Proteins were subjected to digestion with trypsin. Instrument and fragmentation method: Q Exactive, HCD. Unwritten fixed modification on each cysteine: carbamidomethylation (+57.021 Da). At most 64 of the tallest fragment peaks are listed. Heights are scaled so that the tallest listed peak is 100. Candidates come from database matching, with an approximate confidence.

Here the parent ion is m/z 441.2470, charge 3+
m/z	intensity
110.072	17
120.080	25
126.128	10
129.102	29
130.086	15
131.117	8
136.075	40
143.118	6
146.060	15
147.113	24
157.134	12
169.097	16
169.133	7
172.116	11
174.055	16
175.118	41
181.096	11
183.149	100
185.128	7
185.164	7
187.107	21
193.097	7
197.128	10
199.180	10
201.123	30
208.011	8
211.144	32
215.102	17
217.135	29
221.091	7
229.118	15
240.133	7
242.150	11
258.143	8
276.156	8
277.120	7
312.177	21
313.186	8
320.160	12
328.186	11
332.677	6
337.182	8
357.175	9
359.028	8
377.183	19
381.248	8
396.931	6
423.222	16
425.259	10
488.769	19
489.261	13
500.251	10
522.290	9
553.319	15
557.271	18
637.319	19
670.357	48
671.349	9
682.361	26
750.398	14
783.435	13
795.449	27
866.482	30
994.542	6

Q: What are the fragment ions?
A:
y1: 175.118
y2: 312.177
y3: 425.259
y4: 553.319
y5: 682.361
y6: 795.449
y7: 866.482
y8: 994.542
b2: 215.102
b3: 328.186
y5-H2O 2+: 332.677
y8-H2O 2+: 488.769
y8-NH3 2+: 489.261
a2: 187.107
int. LQA: 313.186
int. DLQ: 357.175
imm. H: 110.072

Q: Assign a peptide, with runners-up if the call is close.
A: VDLQALEQIHR (secure, 99%)

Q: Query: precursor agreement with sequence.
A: That is an error of +3.2 ppm, since the calculated m/z is 441.2456.

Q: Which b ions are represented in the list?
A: b2 and b3.

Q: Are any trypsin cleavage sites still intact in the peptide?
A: No.

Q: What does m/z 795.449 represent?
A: The ion observed at m/z 795.449 is y6. It represents the last 6 residues (LEQIHR), charge 1+.